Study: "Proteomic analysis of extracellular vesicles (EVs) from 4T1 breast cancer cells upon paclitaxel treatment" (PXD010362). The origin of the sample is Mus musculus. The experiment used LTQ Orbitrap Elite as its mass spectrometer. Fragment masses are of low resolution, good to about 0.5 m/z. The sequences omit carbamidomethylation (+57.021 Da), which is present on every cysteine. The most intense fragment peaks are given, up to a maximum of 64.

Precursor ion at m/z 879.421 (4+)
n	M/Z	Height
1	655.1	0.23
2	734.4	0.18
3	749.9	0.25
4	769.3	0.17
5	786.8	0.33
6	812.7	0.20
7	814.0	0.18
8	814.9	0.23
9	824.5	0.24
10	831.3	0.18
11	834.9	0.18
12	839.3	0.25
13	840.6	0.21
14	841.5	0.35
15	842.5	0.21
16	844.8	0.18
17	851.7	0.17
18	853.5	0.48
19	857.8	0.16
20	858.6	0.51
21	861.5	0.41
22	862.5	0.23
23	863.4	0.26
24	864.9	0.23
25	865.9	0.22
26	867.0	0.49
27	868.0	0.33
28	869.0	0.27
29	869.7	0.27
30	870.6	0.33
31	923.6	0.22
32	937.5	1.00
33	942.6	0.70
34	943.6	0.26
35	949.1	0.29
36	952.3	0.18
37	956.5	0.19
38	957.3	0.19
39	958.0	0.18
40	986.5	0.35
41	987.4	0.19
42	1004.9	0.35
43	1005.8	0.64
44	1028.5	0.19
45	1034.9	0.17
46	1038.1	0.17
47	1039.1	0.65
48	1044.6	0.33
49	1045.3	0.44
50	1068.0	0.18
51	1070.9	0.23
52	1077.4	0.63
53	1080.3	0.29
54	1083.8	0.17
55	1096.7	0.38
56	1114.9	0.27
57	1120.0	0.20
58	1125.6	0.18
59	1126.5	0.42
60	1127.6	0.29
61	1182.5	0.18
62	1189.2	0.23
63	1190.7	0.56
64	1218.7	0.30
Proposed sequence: unassigned
Neutral mass: 3513.655 Da